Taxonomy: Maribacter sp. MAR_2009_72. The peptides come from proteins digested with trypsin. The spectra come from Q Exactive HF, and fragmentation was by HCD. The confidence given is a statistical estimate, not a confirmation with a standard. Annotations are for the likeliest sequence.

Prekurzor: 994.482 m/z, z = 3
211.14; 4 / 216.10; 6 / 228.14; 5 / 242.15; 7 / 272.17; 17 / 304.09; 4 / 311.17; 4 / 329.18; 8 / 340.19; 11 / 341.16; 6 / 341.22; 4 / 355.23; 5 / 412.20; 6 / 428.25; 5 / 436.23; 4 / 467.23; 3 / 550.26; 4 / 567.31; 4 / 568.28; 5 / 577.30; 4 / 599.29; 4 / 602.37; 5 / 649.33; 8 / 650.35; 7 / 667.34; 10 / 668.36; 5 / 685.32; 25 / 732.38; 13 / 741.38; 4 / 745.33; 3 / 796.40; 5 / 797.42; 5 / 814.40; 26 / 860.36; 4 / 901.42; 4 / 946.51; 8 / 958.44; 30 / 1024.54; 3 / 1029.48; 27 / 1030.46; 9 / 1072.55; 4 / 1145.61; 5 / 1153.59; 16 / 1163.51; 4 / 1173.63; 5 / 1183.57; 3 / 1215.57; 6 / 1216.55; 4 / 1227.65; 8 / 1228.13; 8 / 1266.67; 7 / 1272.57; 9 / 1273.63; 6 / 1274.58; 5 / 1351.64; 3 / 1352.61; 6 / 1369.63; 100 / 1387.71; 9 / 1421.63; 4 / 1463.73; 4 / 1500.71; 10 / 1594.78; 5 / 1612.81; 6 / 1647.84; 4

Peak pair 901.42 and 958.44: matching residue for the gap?
For a gap of 57.02, the match is glycine (G), with residue mass 57.02.

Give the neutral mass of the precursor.
From (m/z − 1.00728) × 3 we get 2980.424 Da.

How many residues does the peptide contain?
Its length is 26 residues.

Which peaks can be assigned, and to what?
436.23 [y3 +FNR], 599.29 [y4 +Y], 901.42 [y7 +SSQ], 958.44 [y8 +G], 1029.48 [y9 +A], 1215.57 [y10 +W], 1272.57 [y11 +G], 1369.63 [y12 +P], 685.32 [y12++], 467.23 [b4], 568.28 [b5 +T], 667.34 [b6 +V], 814.40 [b7 +F], 1024.54 [b9 +PL], 1153.59 [b10 +E], 577.30 [b10++], 1266.67 [b11 +L], 741.38 [b13++ +NT], 1612.81 [b14 +M], 1351.64 [y12-H2O], 1352.61 [y12-NH3], 550.26 [b5-H2O], 649.33 [b6-H2O], 796.40 [b7-H2O], 1463.73 [b13-H2O], 732.38 [b13-H2O++], 1594.78 [b14-H2O], 1183.57 [b22-NH3++], 211.14 [int. PL], 216.10 [int. NT], 228.14 [int. LN], 311.17 [int. LNT-H2O], 329.18 [int. LNT], 340.19 [int. PLE], 341.16 [int. PGW], 412.20 [int. PGWA], 567.31 [int. PLELN], 668.36 [int. PLELNT]

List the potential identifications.
1) IDHTTVFPLELNTMPGWAGSSQYFNR: 99%

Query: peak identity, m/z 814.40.
That peak, m/z 814.40, is b7: the first 7 residues (IDHTTVF), charge 1+.